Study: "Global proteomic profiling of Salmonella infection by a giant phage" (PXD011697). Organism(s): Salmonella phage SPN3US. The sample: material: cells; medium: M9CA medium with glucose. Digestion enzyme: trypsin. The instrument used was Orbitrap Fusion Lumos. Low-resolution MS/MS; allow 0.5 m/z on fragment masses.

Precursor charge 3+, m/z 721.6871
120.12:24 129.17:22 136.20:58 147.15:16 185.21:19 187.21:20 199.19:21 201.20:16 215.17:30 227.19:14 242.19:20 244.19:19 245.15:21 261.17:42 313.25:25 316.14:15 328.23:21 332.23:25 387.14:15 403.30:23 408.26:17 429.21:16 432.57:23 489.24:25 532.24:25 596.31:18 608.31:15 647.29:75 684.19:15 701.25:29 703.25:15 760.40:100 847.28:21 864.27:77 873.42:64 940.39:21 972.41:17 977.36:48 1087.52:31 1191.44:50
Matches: {"(ac)-KDEDGNYLVDVILDEAANK": "uncertain, 55%"}
Fragment ions:
* 760.40 = y7
* 864.27 = b7
* 647.29 = y6
* 873.42 = y8
* 136.20 = imm. Y
* 1191.44 = b10
* 977.36 = b8
* 261.17 = y2
* 1087.52 = y10
* 701.25 = b6
* 489.24 = b8 2+
* 532.24 = y5
* 332.23 = y3
* 432.57 = b7 2+
* 403.30 = y4
* 129.17 = y1-H2O
* 847.28 = b7-NH3
* 244.19 = y2-NH3
* 596.31 = b10 2+
* 972.41 = y9
* 147.15 = y1
* 684.19 = b6-NH3
* 387.14 = a3